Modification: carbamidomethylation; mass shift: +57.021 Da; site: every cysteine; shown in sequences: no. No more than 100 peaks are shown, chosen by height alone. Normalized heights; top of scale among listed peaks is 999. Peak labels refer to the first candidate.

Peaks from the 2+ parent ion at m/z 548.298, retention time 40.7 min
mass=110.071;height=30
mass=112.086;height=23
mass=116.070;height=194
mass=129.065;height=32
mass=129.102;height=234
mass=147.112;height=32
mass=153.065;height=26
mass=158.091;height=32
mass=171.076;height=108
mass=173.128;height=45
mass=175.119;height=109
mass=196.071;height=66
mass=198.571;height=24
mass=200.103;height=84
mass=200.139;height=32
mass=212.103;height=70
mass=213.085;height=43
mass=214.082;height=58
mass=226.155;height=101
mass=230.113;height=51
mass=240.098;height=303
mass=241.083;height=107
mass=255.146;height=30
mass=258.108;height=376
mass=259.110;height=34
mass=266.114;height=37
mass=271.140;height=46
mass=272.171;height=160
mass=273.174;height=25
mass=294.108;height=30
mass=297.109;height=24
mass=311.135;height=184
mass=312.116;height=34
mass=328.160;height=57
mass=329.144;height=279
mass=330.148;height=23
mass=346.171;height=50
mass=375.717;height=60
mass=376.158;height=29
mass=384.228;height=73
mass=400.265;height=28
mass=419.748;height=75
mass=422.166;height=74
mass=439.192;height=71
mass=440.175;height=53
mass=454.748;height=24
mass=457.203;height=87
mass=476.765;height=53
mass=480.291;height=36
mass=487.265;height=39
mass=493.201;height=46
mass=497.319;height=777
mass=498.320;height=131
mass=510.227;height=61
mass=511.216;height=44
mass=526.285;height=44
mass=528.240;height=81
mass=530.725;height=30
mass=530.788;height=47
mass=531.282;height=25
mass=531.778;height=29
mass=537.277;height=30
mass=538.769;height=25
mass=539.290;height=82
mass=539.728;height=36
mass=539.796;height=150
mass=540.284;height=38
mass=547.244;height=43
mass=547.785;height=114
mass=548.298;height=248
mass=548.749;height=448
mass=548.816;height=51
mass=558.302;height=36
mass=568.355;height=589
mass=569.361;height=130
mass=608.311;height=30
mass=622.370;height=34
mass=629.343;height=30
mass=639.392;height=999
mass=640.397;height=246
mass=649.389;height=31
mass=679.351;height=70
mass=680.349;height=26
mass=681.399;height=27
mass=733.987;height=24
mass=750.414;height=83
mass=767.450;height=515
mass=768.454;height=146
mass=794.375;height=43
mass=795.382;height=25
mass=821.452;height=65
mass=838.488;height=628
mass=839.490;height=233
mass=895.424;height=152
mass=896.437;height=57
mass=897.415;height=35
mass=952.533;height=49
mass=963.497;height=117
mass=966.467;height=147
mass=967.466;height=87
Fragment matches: 175.119 (y1 +R); 272.171 (y2 +P); 400.265 (y3 +K); 497.319 (y4 +P); 568.355 (y5 +A); 639.392 (y6 +A); 767.450 (y7 +Q); 384.228 (y7++); 838.488 (y8 +A); 419.748 (y8++); 952.533 (y9 +N); 476.765 (y9++); 258.108 (b2 +[Acetyl]-TN); 329.144 (b3 +A); 457.203 (b4 +Q); 528.240 (b5 +A); 158.091 (y1-NH3); 255.146 (y2-NH3); 480.291 (y4-NH3); 622.370 (y6-NH3); 375.717 (y7-NH3++); 240.098 (b2-H2O); 241.083 (b2-NH3); 311.135 (b3-H2O); 312.116 (b3-NH3); 439.192 (b4-H2O); 440.175 (b4-NH3); 510.227 (b5-H2O); 511.216 (b5-NH3); 116.070 (a1); 230.113 (a2); 539.290 (parent-H2O++); 548.298 (parent++); 200.103 (internal AQ); 226.155 (internal PK); 271.140 (internal AQA); 112.086 (imm(R-NH3)); 259.110 (b2 isotope); 273.174 (y2 isotope); 330.148 (b3 isotope); 498.320 (y4 isotope); 569.361 (y5 isotope); 640.397 (y6 isotope); 768.454 (y7 isotope); 839.490 (y8 isotope)
Matches:
  [Acetyl]-TNAQAAPKPR, high, 99%
PTMs: acetylation on the N-terminus; Matched intensity: 69%; Bonds covered: 9 of 9; Protein: Microtubule-associated protein 1S (MAP1S, Q66K74); Measured neutral mass: 1094.581 Da

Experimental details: The sample originates from Homo sapiens. Proteolysis was carried out with trypsin. Which fragmentation method? HCD.